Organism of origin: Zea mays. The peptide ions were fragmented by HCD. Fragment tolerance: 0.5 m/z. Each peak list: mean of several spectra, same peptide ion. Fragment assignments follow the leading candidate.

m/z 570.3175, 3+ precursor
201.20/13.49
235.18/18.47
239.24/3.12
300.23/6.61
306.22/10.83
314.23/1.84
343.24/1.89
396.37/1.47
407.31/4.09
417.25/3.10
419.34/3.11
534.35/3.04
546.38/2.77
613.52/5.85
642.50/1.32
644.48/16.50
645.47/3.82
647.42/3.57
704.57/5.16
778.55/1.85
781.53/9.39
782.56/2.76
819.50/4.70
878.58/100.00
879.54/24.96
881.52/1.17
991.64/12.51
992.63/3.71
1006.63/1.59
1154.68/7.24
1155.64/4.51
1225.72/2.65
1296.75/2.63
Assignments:
y6+	644.48
y7+ +H	781.53
y8+ +P	878.58
y9+ +L	991.64
y10+ +Y	1154.68
y11+ +A	1225.72
y11++	613.52
y12+ +A	1296.75
y15++ +LVE	819.50
y13-H2O++	704.57
b8-H2O++	407.31
y6+ iso1	645.47
y7+ iso1	782.56
y8+ iso1	879.54
y9+ iso1	992.63
y10+ iso1	1155.64
Call: ALVEAAYLPHVLAEGR
Confidence: confident, 99%
Intensity explained: 73%; Backbone bonds with an ion: 8 of 15; Order not shown by the fragments: L2-E4, V11-R16